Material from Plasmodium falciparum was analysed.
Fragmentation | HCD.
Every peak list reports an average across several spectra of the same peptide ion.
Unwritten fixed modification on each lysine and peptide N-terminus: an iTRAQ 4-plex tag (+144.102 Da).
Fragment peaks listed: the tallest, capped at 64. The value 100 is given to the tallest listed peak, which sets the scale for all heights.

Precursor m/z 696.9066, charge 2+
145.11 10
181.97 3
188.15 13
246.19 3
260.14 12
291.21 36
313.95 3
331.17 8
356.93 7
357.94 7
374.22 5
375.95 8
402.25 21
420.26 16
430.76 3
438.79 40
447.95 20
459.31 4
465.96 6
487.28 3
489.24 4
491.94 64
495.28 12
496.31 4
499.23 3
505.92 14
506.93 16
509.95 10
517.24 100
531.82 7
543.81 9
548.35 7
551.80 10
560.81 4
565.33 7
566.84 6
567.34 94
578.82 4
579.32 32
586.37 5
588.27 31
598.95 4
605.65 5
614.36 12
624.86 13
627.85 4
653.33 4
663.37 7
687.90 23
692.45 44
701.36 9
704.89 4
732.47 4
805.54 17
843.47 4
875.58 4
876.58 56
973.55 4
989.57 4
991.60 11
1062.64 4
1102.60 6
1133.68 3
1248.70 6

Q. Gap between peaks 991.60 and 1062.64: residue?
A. Gap: 71.04 | Match: alanine (A) | Residue mass: 71.04

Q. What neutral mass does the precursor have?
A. The value is 1391.799 Da, the product of (m/z − 1.00728) and 2.

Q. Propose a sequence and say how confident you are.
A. DAADAIKEK
Certainty: 99%

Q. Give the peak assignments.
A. 145.11 -> intact tag; 260.14 -> b1; 291.21 -> y1; 331.17 -> b2; 374.22 -> a3; 402.25 -> y2-H2O; 420.26 -> y2; 438.79 -> y5^2; 487.28 -> b7^2; 489.24 -> a4; 496.31 -> y6^2; 499.23 -> b4-H2O; 517.24 -> b4; 531.82 -> y7^2; 551.80 -> b8^2; 567.34 -> y8^2; 586.37 -> internal AIKE; 588.27 -> b5; 687.90 -> prec-H2O^2; 692.45 -> y3; 701.36 -> b6; 805.54 -> y4; 876.58 -> y5; 973.55 -> b7; 991.60 -> y6; 1062.64 -> y7; 1102.60 -> b8; 1133.68 -> y8